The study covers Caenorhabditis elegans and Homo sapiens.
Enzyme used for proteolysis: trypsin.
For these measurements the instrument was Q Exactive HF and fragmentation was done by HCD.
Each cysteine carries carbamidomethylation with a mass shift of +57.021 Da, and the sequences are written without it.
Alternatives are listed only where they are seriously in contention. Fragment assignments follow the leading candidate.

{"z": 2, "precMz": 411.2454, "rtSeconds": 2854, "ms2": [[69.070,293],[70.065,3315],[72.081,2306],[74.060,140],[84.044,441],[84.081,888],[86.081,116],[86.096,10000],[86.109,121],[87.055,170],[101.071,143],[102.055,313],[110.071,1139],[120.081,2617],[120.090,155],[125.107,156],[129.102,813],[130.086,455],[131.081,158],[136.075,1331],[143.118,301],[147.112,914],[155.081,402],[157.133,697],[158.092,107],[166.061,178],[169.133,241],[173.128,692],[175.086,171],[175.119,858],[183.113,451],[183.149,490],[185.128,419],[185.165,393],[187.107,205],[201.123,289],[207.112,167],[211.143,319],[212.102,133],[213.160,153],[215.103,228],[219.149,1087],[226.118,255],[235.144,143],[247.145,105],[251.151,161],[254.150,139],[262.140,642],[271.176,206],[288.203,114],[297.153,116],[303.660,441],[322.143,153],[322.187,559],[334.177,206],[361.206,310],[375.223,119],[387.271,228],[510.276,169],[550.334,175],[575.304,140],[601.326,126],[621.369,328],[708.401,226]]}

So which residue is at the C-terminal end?
Arginine, written R.

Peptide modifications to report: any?
None to report.

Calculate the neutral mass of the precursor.
820.476 Da, from (m/z − 1.00728) × 2.

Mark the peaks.
86.096 = imm(L/I) | 72.081 = imm(V) | 136.075 = imm(Y) | 175.119 = y1 | 173.128 = a2 | 183.113 = b2-H2O | 185.165 = internal VI-CO | 621.369 = y5 | 201.123 = b2 | 387.271 = y3 | 708.401 = y6 | 271.176 = y2-NH3 | 334.177 = internal AYV | 550.334 = y4 | 213.160 = internal VI | 254.150 = b3-H2O | 288.203 = y2 | 158.092 = y1-NH3

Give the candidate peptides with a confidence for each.
LSAYVIR (0.99)

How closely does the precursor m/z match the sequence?
Calculated m/z 411.2476 implies an error of -5.4 ppm.

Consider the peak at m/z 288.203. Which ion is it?
For m/z 288.203, the assignment is y2: the last 2 residues (IR), charge 1+.

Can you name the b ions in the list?
b2.

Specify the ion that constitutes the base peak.
Peak m/z 86.096 -> imm(L/I): the immonium ion of leucine or isoleucine.